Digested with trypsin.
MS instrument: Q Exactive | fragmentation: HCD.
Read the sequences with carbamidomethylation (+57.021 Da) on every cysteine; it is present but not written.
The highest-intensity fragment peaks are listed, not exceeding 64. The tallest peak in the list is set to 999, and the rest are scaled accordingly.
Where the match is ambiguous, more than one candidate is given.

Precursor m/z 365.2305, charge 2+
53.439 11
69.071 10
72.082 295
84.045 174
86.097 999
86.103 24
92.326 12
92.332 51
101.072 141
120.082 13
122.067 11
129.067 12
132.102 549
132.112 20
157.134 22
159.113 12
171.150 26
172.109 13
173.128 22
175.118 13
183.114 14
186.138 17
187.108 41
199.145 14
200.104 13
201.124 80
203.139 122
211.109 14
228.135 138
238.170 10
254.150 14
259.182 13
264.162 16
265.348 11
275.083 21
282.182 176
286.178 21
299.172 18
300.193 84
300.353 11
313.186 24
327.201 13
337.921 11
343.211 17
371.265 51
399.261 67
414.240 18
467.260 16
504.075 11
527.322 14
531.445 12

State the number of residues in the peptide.
The peptide has 7 residues.

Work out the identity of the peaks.
imm(L/I) = 86.097 | y1 = 132.102 | imm(V) = 72.082 | int IVS-H2O = 282.182 | imm(Q-NH3) = 84.045 | a1 = 101.072 | b2 = 228.135 | y2 = 203.139 | int IVS = 300.193 | int VIVS = 399.261 | int VS = 187.108 | b5 = 527.322 | b2-NH3 = 211.109 | int VS-CO = 159.113

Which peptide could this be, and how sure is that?
- QVIVSAI - 85%
- another sequence or form - 15%

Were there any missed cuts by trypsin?
None were missed.